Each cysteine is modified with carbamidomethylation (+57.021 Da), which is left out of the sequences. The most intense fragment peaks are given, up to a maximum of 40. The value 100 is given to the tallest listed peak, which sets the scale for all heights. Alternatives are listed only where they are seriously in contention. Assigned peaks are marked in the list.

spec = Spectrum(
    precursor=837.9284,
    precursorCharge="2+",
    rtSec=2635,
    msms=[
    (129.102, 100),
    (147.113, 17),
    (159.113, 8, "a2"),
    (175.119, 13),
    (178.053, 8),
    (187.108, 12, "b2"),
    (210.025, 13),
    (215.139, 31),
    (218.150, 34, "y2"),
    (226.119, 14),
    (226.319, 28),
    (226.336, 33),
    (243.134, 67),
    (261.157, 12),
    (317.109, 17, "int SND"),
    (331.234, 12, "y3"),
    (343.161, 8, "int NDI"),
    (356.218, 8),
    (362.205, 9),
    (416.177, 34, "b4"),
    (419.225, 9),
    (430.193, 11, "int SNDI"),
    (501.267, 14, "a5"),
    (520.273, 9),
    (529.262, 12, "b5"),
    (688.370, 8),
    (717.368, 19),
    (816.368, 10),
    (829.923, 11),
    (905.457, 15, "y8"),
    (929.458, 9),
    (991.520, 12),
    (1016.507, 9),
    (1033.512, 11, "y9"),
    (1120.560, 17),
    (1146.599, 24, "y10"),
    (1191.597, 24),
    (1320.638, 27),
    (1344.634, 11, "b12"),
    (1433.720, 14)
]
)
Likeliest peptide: VSNDIIQSKEDDIKA, probability 0.99
Molecular formula: C70H119N19O28; Matched intensity: 30%; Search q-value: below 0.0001; Protein's organism: Rattus norvegicus; Residues whose order the peaks leave open: V1-S2, N3-D4, S8-D12, K14-A15

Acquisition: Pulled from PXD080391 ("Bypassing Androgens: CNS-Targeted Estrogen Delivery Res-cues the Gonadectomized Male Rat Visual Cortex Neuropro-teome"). The biological source of the sample is Rattus norvegicus. Sample details: strain: Brown Norway; material: visual cortex. The enzyme used for digestion was trypsin. Acquisition instrument: Orbitrap Exploris 480.